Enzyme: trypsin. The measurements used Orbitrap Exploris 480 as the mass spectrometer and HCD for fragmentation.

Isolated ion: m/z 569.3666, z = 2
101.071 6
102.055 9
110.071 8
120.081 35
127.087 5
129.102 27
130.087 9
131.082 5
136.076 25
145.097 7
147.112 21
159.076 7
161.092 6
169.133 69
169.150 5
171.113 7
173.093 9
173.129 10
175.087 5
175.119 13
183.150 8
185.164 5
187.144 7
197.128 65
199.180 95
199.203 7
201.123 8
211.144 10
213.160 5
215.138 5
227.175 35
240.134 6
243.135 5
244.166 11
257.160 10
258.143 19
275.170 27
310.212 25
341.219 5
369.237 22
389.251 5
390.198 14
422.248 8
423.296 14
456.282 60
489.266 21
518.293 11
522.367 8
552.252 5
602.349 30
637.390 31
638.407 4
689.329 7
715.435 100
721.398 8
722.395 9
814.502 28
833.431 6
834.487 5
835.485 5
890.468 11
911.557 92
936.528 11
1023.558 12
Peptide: LIPVLLVDQK (confidence 0.99)
Modified residues: none
Bond coverage: 8 of 9
Interpreted peaks: immonium Q (101.071) | y1-H2O (129.102) | y1-NH3 (130.087) | y1 (147.112) | PV-CO internal (169.133) | IP-CO internal (183.150) | VL-CO internal (185.164) | PV internal (197.128) | a2 (199.180) | IP internal (211.144) | VL internal (213.160) | b2 (227.175) | y2-H2O (257.160) | y2-NH3 (258.143) | y2 (275.170) | IPV internal (310.212) | y3 (390.198) | b4 (423.296) | y8 2+ (456.282) | y4 (489.266) | PVLLV internal (522.367) | y5 (602.349) | PVLLVD internal (637.390) | y6 (715.435) | y7 (814.502) | y8 (911.557)